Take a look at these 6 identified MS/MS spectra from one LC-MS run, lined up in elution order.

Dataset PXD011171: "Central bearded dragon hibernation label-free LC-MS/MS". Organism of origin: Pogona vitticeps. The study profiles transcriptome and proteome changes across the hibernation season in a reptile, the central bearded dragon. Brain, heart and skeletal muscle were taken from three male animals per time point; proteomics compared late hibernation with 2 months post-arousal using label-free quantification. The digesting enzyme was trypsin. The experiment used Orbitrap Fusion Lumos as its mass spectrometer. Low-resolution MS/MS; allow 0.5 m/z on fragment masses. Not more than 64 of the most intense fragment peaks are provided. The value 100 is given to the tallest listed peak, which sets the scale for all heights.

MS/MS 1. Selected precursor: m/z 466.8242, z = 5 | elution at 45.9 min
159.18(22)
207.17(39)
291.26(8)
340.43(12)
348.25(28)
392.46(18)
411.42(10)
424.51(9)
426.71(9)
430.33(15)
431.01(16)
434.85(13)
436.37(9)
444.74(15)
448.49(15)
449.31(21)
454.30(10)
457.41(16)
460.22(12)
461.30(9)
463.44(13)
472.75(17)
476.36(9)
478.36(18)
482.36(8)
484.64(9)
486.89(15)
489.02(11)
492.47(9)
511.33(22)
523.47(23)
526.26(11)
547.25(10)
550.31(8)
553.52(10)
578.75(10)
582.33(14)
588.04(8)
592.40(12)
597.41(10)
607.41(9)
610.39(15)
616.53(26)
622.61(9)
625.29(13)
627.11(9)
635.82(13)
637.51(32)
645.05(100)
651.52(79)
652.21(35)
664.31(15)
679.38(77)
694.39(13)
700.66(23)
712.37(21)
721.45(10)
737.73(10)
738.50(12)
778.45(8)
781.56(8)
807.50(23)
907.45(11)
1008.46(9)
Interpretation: GSSFSRFSWGGETHKPAYGSGK (secure)
Calculated monoisotopic mass: 2329.0876 Da | Share of listed intensity explained: 42% | Organism: Pogona vitticeps | Precursor neutral mass: 2329.085 Da
Peak identities:
159.18(22) [imm(W)]
207.17(39) [unknown]
291.26(8) [y3]
340.43(12) [y7++]
348.25(28) [y4]
392.46(18) [unknown]
411.42(10) [unknown]
424.51(9) [unknown]
426.71(9) [unknown]
430.33(15) [unknown]
431.01(16) [unknown]
434.85(13) [unknown]
436.37(9) [unknown]
444.74(15) [unknown]
448.49(15) [unknown]
449.31(21) [unknown]
454.30(10) [unknown]
457.41(16) [unknown]
460.22(12) [unknown]
461.30(9) [unknown]
463.44(13) [p-H2O^5]
472.75(17) [unknown]
476.36(9) [unknown]
478.36(18) [unknown]
482.36(8) [unknown]
484.64(9) [unknown]
486.89(15) [unknown]
489.02(11) [unknown]
492.47(9) [unknown]
511.33(22) [y5]
523.47(23) [y10++]
526.26(11) [unknown]
547.25(10) [unknown]
550.31(8) [b10++]
553.52(10) [unknown]
578.75(10) [b11++ or y11-H2O++]
582.33(14) [y6]
588.04(8) [y11++]
592.40(12) [unknown]
597.41(10) [unknown]
607.41(9) [unknown]
610.39(15) [unknown]
616.53(26) [y12++]
622.61(9) [unknown]
625.29(13) [unknown]
627.11(9) [unknown]
635.82(13) [unknown]
637.51(32) [unknown]
645.05(100) [y13++]
651.52(79) [y18+++]
652.21(35) [unknown]
664.31(15) [unknown]
679.38(77) [y7]
694.39(13) [unknown]
700.66(23) [unknown]
712.37(21) [unknown]
721.45(10) [unknown]
737.73(10) [unknown]
738.50(12) [unknown]
778.45(8) [unknown]
781.56(8) [y15++]
807.50(23) [y8]
907.45(11) [unknown]
1008.46(9) [unknown]

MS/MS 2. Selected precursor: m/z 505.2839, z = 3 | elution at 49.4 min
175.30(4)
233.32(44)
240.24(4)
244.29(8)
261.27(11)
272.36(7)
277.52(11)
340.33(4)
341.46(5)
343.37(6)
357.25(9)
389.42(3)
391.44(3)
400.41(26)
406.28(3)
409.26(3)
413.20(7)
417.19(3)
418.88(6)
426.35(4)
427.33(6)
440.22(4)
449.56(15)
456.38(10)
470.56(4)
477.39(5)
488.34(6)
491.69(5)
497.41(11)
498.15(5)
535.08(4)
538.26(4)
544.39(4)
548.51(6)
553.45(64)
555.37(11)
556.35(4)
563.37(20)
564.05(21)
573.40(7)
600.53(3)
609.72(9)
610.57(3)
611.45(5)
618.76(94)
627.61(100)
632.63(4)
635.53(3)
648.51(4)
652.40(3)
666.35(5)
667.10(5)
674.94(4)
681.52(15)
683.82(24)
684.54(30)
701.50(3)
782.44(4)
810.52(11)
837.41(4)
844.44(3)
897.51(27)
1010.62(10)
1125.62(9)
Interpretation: FLQDLSEKPLAPR (secure)
Calculated monoisotopic mass: 1512.8300 Da | Share of listed intensity explained: 52% | Organism: Pogona vitticeps | Precursor neutral mass: 1512.830 Da
Peak identities:
175.30(4) [y1]
233.32(44) [a2]
240.24(4) [unknown]
244.29(8) [unknown]
261.27(11) [b2]
272.36(7) [y2]
277.52(11) [y5++]
340.33(4) [unknown]
341.46(5) [y6++]
343.37(6) [y3]
357.25(9) [unknown]
389.42(3) [b3]
391.44(3) [unknown]
400.41(26) [unknown]
406.28(3) [unknown]
409.26(3) [unknown]
413.20(7) [unknown]
417.19(3) [unknown]
418.88(6) [unknown]
426.35(4) [unknown]
427.33(6) [unknown]
440.22(4) [unknown]
449.56(15) [y8++]
456.38(10) [y4]
470.56(4) [unknown]
477.39(5) [unknown]
488.34(6) [unknown]
491.69(5) [unknown]
497.41(11) [unknown]
498.15(5) [unknown]
535.08(4) [unknown]
538.26(4) [unknown]
544.39(4) [unknown]
548.51(6) [unknown]
553.45(64) [y5]
555.37(11) [unknown]
556.35(4) [unknown]
563.37(20) [y10++]
564.05(21) [unknown]
573.40(7) [unknown]
600.53(3) [unknown]
609.72(9) [unknown]
610.57(3) [unknown]
611.45(5) [unknown]
618.76(94) [unknown]
627.61(100) [y11++]
632.63(4) [unknown]
635.53(3) [unknown]
648.51(4) [unknown]
652.40(3) [unknown]
666.35(5) [unknown]
667.10(5) [unknown]
674.94(4) [unknown]
681.52(15) [y6]
683.82(24) [y12++]
684.54(30) [unknown]
701.50(3) [unknown]
782.44(4) [unknown]
810.52(11) [y7]
837.41(4) [unknown]
844.44(3) [unknown]
897.51(27) [y8]
1010.62(10) [y9]
1125.62(9) [y10]

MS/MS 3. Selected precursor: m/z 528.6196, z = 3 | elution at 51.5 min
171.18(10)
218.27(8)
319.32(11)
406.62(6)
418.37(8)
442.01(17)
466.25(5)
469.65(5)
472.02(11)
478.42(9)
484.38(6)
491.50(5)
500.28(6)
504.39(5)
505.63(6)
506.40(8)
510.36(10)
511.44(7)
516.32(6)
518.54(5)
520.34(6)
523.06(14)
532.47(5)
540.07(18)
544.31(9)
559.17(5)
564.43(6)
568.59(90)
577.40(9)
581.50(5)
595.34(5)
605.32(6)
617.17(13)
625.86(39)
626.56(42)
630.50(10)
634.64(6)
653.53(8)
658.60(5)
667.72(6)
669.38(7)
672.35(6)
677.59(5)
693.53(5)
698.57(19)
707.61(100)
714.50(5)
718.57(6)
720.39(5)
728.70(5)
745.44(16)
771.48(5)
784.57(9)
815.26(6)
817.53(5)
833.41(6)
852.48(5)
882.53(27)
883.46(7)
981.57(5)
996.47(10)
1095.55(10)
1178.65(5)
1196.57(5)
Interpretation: GLYDGPVHDVIVTAK (secure)
Calculated monoisotopic mass: 1582.8355 Da | Share of listed intensity explained: 57% | Organism: Pogona vitticeps | Precursor neutral mass: 1582.837 Da
Peak identities:
171.18(10) [b2]
218.27(8) [y2]
319.32(11) [y3]
406.62(6) [unknown]
418.37(8) [y4]
442.01(17) [y8++]
466.25(5) [unknown]
469.65(5) [unknown]
472.02(11) [y13+++]
478.42(9) [unknown]
484.38(6) [unknown]
491.50(5) [y9++]
500.28(6) [unknown]
504.39(5) [unknown]
505.63(6) [unknown]
506.40(8) [b5]
510.36(10) [unknown]
511.44(7) [unknown]
516.32(6) [unknown]
518.54(5) [unknown]
520.34(6) [unknown]
523.06(14) [p-H2O+++]
532.47(5) [unknown]
540.07(18) [y10++]
544.31(9) [unknown]
559.17(5) [unknown]
564.43(6) [unknown]
568.59(90) [y11++]
577.40(9) [unknown]
581.50(5) [unknown]
595.34(5) [unknown]
605.32(6) [unknown]
617.17(13) [unknown]
625.86(39) [y12++]
626.56(42) [unknown]
630.50(10) [y6]
634.64(6) [unknown]
653.53(8) [unknown]
658.60(5) [unknown]
667.72(6) [unknown]
669.38(7) [unknown]
672.35(6) [unknown]
677.59(5) [unknown]
693.53(5) [unknown]
698.57(19) [y13-H2O++]
707.61(100) [y13++]
714.50(5) [unknown]
718.57(6) [unknown]
720.39(5) [unknown]
728.70(5) [unknown]
745.44(16) [y7]
771.48(5) [unknown]
784.57(9) [unknown]
815.26(6) [unknown]
817.53(5) [unknown]
833.41(6) [unknown]
852.48(5) [unknown]
882.53(27) [y8]
883.46(7) [y8 isotope]
981.57(5) [y9]
996.47(10) [unknown]
1095.55(10) [unknown]
1178.65(5) [unknown]
1196.57(5) [unknown]

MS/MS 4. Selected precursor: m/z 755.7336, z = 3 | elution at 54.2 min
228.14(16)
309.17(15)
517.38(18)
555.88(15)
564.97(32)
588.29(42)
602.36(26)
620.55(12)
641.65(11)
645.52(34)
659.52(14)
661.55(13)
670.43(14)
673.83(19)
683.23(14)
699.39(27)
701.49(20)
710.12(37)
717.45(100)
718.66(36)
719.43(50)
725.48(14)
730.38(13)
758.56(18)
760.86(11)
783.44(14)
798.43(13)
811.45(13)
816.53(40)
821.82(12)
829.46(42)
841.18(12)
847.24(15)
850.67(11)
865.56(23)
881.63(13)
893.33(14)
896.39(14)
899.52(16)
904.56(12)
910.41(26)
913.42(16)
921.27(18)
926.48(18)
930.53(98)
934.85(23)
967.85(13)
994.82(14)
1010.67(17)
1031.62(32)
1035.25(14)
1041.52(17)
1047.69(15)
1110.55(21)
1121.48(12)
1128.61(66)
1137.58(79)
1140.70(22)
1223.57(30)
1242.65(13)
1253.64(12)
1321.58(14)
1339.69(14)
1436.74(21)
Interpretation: VKPVFEEPPNPTNVEATLQR (secure)
Calculated monoisotopic mass: 2264.1801 Da | Share of listed intensity explained: 54% | Organism: Pogona vitticeps | Precursor neutral mass: 2264.179 Da
Peak identities:
228.14(16) [b2]
309.17(15) [unknown]
517.38(18) [y4]
555.88(15) [y10-H2O++]
564.97(32) [y10++]
588.29(42) [y5]
602.36(26) [unknown]
620.55(12) [unknown]
641.65(11) [unknown]
645.52(34) [unknown]
659.52(14) [b12-H2O++]
661.55(13) [y12-H2O++]
670.43(14) [y12++]
673.83(19) [unknown]
683.23(14) [unknown]
699.39(27) [y6-H2O]
701.49(20) [unknown]
710.12(37) [y13-H2O++]
717.45(100) [y6]
718.66(36) [unknown]
719.43(50) [unknown]
725.48(14) [b13++]
730.38(13) [unknown]
758.56(18) [unknown]
760.86(11) [unknown]
783.44(14) [y14++]
798.43(13) [y7-H2O]
811.45(13) [b7-H2O]
816.53(40) [y7]
821.82(12) [unknown]
829.46(42) [b7]
841.18(12) [unknown]
847.24(15) [unknown]
850.67(11) [unknown]
865.56(23) [unknown]
881.63(13) [unknown]
893.33(14) [unknown]
896.39(14) [unknown]
899.52(16) [unknown]
904.56(12) [unknown]
910.41(26) [unknown]
913.42(16) [unknown]
921.27(18) [unknown]
926.48(18) [b8]
930.53(98) [y8]
934.85(23) [unknown]
967.85(13) [unknown]
994.82(14) [unknown]
1010.67(17) [y18-H2O++]
1031.62(32) [y9]
1035.25(14) [unknown]
1041.52(17) [unknown]
1047.69(15) [unknown]
1110.55(21) [unknown]
1121.48(12) [unknown]
1128.61(66) [y10]
1137.58(79) [b10]
1140.70(22) [unknown]
1223.57(30) [unknown]
1242.65(13) [y11]
1253.64(12) [unknown]
1321.58(14) [unknown]
1339.69(14) [y12]
1436.74(21) [y13]

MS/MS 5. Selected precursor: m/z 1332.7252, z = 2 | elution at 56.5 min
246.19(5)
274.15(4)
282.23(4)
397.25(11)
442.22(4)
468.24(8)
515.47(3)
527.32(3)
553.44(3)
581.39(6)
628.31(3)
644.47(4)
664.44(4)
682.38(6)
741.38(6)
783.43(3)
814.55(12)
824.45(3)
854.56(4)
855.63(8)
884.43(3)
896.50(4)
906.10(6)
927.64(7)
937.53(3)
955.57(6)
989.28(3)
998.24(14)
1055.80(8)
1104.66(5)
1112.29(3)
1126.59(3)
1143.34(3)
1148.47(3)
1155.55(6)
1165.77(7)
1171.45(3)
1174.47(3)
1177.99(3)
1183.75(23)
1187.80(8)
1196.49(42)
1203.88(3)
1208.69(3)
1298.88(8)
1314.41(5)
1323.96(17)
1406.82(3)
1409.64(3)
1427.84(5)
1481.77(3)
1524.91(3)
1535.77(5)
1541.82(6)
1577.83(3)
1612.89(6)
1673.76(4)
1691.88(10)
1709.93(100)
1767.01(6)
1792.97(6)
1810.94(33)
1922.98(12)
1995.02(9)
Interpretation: C(cam)IPALDALTPANEDQKIGIEIVKR (secure)
Calculated monoisotopic mass: 2663.4316 Da | Share of listed intensity explained: 71% | Organism: Pogona vitticeps | Precursor neutral mass: 2663.436 Da
Peak identities:
246.19(5) [a2]
274.15(4) [b2]
282.23(4) [unknown]
397.25(11) [unknown]
442.22(4) [b4]
468.24(8) [unknown]
515.47(3) [y4]
527.32(3) [a5]
553.44(3) [unknown]
581.39(6) [unknown]
628.31(3) [unknown]
644.47(4) [y5]
664.44(4) [unknown]
682.38(6) [unknown]
741.38(6) [b7]
783.43(3) [unknown]
814.55(12) [y7]
824.45(3) [unknown]
854.56(4) [b8]
855.63(8) [y15++]
884.43(3) [unknown]
896.50(4) [unknown]
906.10(6) [y16++]
927.64(7) [y8]
937.53(3) [b9-H2O]
955.57(6) [b9]
989.28(3) [unknown]
998.24(14) [y18++]
1055.80(8) [unknown]
1104.66(5) [unknown]
1112.29(3) [y20++]
1126.59(3) [unknown]
1143.34(3) [unknown]
1148.47(3) [unknown]
1155.55(6) [unknown]
1165.77(7) [y10-H2O]
1171.45(3) [unknown]
1174.47(3) [unknown]
1177.99(3) [unknown]
1183.75(23) [y10]
1187.80(8) [unknown]
1196.49(42) [y22++]
1203.88(3) [unknown]
1208.69(3) [unknown]
1298.88(8) [y11]
1314.41(5) [unknown]
1323.96(17) [p-H2O++]
1406.82(3) [unknown]
1409.64(3) [unknown]
1427.84(5) [y12]
1481.77(3) [b14]
1524.91(3) [y13-NH3]
1535.77(5) [unknown]
1541.82(6) [y13]
1577.83(3) [unknown]
1612.89(6) [y14]
1673.76(4) [unknown]
1691.88(10) [y15-H2O]
1709.93(100) [y15]
1767.01(6) [unknown]
1792.97(6) [y16-H2O]
1810.94(33) [y16]
1922.98(12) [unknown]
1995.02(9) [y18]

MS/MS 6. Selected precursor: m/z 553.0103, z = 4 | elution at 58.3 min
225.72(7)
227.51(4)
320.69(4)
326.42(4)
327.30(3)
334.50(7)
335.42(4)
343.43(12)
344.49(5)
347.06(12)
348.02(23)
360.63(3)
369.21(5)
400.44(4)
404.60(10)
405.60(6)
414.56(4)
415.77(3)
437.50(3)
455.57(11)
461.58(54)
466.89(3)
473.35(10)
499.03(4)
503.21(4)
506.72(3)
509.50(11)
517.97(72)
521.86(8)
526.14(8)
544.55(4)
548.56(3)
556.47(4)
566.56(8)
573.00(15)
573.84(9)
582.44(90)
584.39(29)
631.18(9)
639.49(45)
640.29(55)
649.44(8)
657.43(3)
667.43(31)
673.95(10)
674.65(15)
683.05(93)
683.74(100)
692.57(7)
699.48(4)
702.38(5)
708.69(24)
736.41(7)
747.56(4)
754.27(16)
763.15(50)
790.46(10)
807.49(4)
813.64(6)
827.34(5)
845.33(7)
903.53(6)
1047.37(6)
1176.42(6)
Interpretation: SHTEETC(cam)SDELIDFLRTR (secure)
Calculated monoisotopic mass: 2208.0117 Da | Share of listed intensity explained: 35% | Organism: Pogona vitticeps | Precursor neutral mass: 2208.012 Da
Peak identities:
225.72(7) [unknown]
227.51(4) [unknown]
320.69(4) [unknown]
326.42(4) [unknown]
327.30(3) [unknown]
334.50(7) [unknown]
335.42(4) [unknown]
343.43(12) [b6++]
344.49(5) [unknown]
347.06(12) [y5++]
348.02(23) [unknown]
360.63(3) [unknown]
369.21(5) [unknown]
400.44(4) [unknown]
404.60(10) [y6++]
405.60(6) [unknown]
414.56(4) [unknown]
415.77(3) [unknown]
437.50(3) [unknown]
455.57(11) [unknown]
461.58(54) [unknown]
466.89(3) [b8++]
473.35(10) [unknown]
499.03(4) [unknown]
503.21(4) [unknown]
506.72(3) [unknown]
509.50(11) [unknown]
517.97(72) [unknown]
521.86(8) [unknown]
526.14(8) [unknown]
544.55(4) [unknown]
548.56(3) [unknown]
556.47(4) [unknown]
566.56(8) [unknown]
573.00(15) [y9-H2O++]
573.84(9) [unknown]
582.44(90) [unknown]
584.39(29) [b5]
631.18(9) [unknown]
639.49(45) [y10++]
640.29(55) [unknown]
649.44(8) [unknown]
657.43(3) [unknown]
667.43(31) [unknown]
673.95(10) [y11-H2O++]
674.65(15) [unknown]
683.05(93) [y11++]
683.74(100) [unknown]
692.57(7) [y5]
699.48(4) [unknown]
702.38(5) [unknown]
708.69(24) [unknown]
736.41(7) [unknown]
747.56(4) [unknown]
754.27(16) [y12-H2O++ or y12-NH3++]
763.15(50) [y12++]
790.46(10) [y6-NH3]
807.49(4) [y6]
813.64(6) [y13++]
827.34(5) [b7-H2O]
845.33(7) [b7]
903.53(6) [y7-NH3]
1047.37(6) [b9]
1176.42(6) [b10]